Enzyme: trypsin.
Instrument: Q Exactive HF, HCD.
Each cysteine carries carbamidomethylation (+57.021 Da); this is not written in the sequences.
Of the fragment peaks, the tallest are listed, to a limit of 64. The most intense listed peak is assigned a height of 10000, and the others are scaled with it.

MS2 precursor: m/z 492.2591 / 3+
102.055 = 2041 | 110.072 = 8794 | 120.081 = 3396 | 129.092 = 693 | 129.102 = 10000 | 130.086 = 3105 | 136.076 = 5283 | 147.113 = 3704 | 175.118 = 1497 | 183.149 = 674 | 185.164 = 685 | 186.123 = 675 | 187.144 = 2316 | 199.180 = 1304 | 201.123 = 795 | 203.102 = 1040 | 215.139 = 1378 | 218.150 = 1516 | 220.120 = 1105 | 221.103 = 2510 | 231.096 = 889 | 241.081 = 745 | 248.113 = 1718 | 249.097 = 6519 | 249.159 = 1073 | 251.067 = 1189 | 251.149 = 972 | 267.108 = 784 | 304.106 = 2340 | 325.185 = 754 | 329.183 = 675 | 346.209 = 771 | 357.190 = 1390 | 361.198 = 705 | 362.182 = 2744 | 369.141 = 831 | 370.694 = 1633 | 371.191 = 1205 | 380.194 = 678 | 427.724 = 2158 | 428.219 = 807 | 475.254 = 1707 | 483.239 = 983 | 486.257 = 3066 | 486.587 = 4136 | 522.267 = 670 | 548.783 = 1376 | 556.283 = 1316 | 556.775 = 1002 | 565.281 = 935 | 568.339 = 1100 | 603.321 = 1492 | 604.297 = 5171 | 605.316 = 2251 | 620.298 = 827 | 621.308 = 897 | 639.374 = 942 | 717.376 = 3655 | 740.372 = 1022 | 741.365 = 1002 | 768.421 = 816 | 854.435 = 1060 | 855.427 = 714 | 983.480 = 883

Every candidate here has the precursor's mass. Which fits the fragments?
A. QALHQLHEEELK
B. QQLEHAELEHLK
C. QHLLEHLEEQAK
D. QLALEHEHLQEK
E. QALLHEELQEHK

C, QHLLEHLEEQAK.

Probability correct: 0.99
What each peak is:
- 102.055: imm. E
- 110.072: imm. H
- 129.102: y1-H2O
- 130.086: y1-NH3
- 147.113: y1
- 201.123: y2-NH3
- 218.150: y2
- 248.113: b2-H2O
- 249.097: b2-NH3
- 251.149: int. HL
- 267.108: int. EH
- 329.183: y3-NH3
- 346.209: y3
- 361.198: b3-H2O
- 362.182: b3-NH3
- 370.694: b6-H2O^2
- 371.191: b6-NH3^2
- 380.194: int. LEH
- 427.724: y7^2
- 475.254: y4
- 483.239: y8-H2O^2
- 486.257: parent-H2O^3
- 486.587: parent-NH3^3
- 548.783: y9^2
- 556.283: b9-H2O^2
- 556.775: b9-NH3^2
- 565.281: b9^2
- 603.321: b5-H2O
- 604.297: y5
- 605.316: y10^2
- 620.298: b10-H2O^2
- 717.376: y6
- 740.372: b6-H2O
- 741.365: b6-NH3
- 854.435: y7
- 983.480: y8